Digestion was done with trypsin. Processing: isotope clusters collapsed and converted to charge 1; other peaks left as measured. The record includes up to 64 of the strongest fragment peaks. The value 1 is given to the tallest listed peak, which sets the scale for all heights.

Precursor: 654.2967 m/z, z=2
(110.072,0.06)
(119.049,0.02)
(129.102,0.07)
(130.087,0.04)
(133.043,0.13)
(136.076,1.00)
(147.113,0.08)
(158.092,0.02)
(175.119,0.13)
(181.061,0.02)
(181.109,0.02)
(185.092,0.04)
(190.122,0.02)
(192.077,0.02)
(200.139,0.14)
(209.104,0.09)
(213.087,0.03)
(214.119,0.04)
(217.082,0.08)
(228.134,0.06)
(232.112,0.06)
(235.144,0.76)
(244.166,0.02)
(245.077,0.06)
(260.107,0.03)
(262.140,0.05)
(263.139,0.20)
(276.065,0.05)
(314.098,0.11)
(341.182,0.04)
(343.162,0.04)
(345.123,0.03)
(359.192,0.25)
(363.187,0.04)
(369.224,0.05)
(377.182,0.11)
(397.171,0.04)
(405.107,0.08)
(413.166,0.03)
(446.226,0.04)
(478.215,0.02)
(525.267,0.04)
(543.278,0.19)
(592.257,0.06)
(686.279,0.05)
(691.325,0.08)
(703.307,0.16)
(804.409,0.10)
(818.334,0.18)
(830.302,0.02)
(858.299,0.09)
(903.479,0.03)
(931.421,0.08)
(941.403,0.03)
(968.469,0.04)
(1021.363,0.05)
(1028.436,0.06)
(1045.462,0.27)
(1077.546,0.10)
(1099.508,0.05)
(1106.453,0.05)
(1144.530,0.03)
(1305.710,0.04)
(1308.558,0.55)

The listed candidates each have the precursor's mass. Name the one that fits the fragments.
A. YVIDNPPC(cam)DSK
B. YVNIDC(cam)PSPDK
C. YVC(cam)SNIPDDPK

B: YVNIDC(cam)PSPDK.

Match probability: 90%
Labelled peaks:
* 147.113 = y1
* 262.140 = y2
* 359.192 = y3
* 446.226 = y4
* 543.278 = y5
* 703.307 = y6
* 818.334 = y7
* 931.421 = y8
* 1045.462 = y9
* 1144.530 = y10
* 263.139 = b2
* 377.182 = b3
* 129.102 = y1-H2O
* 130.087 = y1-NH3
* 341.182 = y3-H2O
* 525.267 = y5-H2O
* 686.279 = y6-NH3
* 235.144 = a2
* 185.092 = internal PS
* 200.139 = internal NI-CO
* 213.087 = internal PD
* 214.119 = internal VN
* 228.134 = internal NI
* 276.065 = internal DC(cam)
* 343.162 = internal NID
* 345.123 = internal C(cam)PS
* 397.171 = internal PSPD
* 133.043 = immonium C(cam)
* 136.076 = immonium Y